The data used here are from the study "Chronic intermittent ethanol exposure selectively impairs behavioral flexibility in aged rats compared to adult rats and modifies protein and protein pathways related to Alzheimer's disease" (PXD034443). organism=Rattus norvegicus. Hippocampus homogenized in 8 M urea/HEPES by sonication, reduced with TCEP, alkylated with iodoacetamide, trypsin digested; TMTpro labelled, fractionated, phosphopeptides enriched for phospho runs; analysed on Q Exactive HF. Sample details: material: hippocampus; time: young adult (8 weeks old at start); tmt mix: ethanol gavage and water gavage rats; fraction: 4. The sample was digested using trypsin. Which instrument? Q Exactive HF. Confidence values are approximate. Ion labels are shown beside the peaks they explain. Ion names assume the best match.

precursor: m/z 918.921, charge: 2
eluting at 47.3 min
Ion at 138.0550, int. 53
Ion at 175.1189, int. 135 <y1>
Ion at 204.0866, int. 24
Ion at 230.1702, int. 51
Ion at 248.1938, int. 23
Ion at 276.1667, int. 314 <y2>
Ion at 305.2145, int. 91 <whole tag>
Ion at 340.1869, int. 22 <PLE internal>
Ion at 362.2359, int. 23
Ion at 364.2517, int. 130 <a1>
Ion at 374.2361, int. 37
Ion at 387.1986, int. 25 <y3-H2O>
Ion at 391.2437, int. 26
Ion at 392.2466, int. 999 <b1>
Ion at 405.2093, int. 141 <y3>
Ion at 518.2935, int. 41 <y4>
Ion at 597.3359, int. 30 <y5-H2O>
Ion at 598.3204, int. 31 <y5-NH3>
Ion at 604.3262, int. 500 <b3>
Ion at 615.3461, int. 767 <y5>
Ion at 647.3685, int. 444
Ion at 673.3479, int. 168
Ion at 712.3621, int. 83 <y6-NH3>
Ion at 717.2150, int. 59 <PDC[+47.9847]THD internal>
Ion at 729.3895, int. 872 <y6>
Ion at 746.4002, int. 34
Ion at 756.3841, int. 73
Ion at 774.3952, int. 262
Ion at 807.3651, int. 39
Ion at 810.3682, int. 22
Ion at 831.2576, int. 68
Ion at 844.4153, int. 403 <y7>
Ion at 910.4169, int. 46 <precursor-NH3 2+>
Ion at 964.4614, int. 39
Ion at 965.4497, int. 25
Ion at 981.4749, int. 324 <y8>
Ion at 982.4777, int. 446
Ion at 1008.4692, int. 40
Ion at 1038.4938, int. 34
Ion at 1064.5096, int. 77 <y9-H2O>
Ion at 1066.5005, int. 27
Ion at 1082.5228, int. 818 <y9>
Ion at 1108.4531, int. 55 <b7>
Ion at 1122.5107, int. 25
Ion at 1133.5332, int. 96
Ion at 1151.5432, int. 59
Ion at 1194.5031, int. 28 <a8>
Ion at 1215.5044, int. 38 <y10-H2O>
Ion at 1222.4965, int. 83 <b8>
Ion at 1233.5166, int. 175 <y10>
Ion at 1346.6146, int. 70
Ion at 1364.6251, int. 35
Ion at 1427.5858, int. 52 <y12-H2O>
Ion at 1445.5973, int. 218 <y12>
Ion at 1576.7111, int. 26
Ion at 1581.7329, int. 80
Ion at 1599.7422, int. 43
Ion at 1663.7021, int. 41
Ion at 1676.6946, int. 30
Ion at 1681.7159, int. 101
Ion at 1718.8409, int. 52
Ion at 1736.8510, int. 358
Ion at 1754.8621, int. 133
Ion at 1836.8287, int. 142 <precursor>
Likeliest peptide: [+304.2071]-SPDC[+47.9847]THDNPLETR (90%)
Mods: a TMTpro tag on the N-terminus and trioxidation on C4
Chemical formula: C67[13C]7H118N20[15N]2O30S
Backbone bonds with an ion: 11 of 12
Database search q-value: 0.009
Species: Rattus norvegicus
Observed mass: 1835.827 Da